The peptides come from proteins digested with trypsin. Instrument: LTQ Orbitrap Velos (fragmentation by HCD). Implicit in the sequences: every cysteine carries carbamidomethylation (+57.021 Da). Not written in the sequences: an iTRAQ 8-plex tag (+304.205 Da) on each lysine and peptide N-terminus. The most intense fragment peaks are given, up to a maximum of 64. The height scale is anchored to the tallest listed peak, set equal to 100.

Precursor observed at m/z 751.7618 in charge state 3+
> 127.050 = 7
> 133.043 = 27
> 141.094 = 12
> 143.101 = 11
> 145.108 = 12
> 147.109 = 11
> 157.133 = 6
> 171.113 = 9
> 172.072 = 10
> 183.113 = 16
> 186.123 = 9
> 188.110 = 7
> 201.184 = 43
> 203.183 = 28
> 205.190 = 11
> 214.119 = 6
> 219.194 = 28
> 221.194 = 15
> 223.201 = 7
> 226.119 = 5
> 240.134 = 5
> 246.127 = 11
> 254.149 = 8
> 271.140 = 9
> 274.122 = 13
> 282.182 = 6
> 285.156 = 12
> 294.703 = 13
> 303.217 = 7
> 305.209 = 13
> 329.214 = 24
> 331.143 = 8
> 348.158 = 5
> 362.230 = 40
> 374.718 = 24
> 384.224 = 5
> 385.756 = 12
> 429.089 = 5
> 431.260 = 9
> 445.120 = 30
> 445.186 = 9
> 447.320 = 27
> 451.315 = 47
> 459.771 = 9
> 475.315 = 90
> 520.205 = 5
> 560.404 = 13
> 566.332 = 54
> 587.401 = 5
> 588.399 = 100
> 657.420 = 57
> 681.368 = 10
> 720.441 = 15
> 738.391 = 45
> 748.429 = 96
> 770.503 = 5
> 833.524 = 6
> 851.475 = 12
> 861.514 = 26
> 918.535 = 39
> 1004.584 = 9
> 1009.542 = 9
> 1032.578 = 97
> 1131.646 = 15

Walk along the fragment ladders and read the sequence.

Charge 3+ and m/z 751.7618 put the neutral mass of the precursor at 2252.264 Da.

y ladder, read from the C-terminal end, beginning with water plus a proton (19.018):
y1 451.315: +432.297 = K(+304.21)
y3 681.368: +230.053 = a mass that would fit D + D
y4 738.391: +57.023 = G
y5 851.475: +113.084 = L/I
y7 1009.542: +158.067 = a gap (could be A + S, or G + T, in either order)
From the last y ion to the whole peptide (MH+): 1243.73 = a gap, left open

The b ladder begins at 1.007 (a proton) and is read from the N-terminus:
b1 362.230: +361.223 = G with the terminal +304.21
b2 475.315: +113.085 = L/I
b3 588.399: +113.084 = L/I
b4 748.429: +160.030 = C(+57.02)
b5 861.514: +113.085 = L/I
b6 918.535: +57.021 = G
b7 1032.578: +114.043 = N
b8 1131.646: +99.068 = V

Joining the ladders at b 1131.646 and y 1009.542: 113.09 = L/I

Partial sequence: GLLCLGNVL<gap 158.067>LG<gap 230.053>K. Any L could be I.

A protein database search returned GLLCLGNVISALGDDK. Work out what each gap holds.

158.067 = SA (calculated 158.069)
230.053 = DD (calculated 230.054)
The peptide's calculated mass is 2252.266 Da.

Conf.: very strong
Fragment annotation: 451.315 [y1], 681.368 [y3], 738.391 [y4], 851.475 [y5], 1009.542 [y7], 362.230 [b1], 475.315 [b2], 588.399 [b3], 748.429 [b4], 861.514 [b5], 918.535 [b6], 1032.578 [b7], 1131.646 [b8], 447.320 [a2], 560.404 [a3], 720.441 [a4], 833.524 [a5], 1004.584 [a7], 171.113 [internal LG], 172.072 [internal GN], 186.123 [internal NV-CO], 214.119 [internal NV], 246.127 [internal LC-CO], 271.140 [internal GNV], 274.122 [internal LC], 285.156 [internal LGN], 331.143 [internal CLG], 384.224 [internal LGNV], 445.186 [internal CLGN], 133.043 [Imm-C(cam)], 305.209 [tag ion]